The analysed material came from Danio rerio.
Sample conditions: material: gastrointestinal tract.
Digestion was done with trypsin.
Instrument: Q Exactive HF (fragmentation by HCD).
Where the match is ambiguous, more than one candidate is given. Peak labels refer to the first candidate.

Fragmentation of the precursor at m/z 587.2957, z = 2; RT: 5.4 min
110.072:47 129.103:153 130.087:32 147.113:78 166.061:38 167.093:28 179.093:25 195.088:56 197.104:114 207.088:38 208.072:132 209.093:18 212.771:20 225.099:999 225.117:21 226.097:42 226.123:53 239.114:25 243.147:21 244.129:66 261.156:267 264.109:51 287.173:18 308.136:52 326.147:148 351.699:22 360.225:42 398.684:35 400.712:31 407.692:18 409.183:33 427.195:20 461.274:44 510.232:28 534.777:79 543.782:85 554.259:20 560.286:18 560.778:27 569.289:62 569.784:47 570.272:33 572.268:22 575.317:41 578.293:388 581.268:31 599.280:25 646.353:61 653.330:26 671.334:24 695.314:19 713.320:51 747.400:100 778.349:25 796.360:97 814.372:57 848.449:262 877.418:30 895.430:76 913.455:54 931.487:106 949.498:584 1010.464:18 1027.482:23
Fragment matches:
m/z 147.113: y1 +K
m/z 261.156: y2 +N
m/z 360.225: y3 +V
m/z 461.274: y4 +T
m/z 575.317: y5 +N
m/z 646.353: y6 +A
m/z 747.400: y7 +T
m/z 848.449: y8 +T
m/z 949.498: y9 +T
m/z 543.782: y10++ +H
m/z 225.099: b2 +SH
m/z 326.147: b3 +T
m/z 427.195: b4 +T
m/z 599.280: b6 +TA
m/z 713.320: b7 +N
m/z 814.372: b8 +T
m/z 407.692: b8++
m/z 1027.482: b10 +VN
m/z 129.103: y1-H2O
m/z 130.087: y1-NH3
m/z 243.147: y2-H2O
m/z 244.129: y2-NH3
m/z 931.487: y9-H2O
m/z 534.777: y10-H2O++
m/z 207.088: b2-H2O
m/z 308.136: b3-H2O
m/z 409.183: b4-H2O
m/z 510.232: b5-H2O
m/z 581.268: b6-H2O
m/z 695.314: b7-H2O
m/z 796.360: b8-H2O
m/z 398.684: b8-H2O++
m/z 895.430: b9-H2O
m/z 1010.464: b10-NH3
m/z 197.104: a2
m/z 578.293: precursor-H2O++
m/z 239.114: internal HT
m/z 110.072: H immonium
Call: SHTTTANTVNK
Posterior probability: 0.99
Modified residues: none; Formula: C47H80N16O19; Mass error: -1.5 ppm; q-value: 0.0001; Source protein: Caveolae-associated protein 1b (cavin1b, A6NA21); Protein positions: 110-120; Organism: Danio rerio; Precursor neutral mass: 1172.577 Da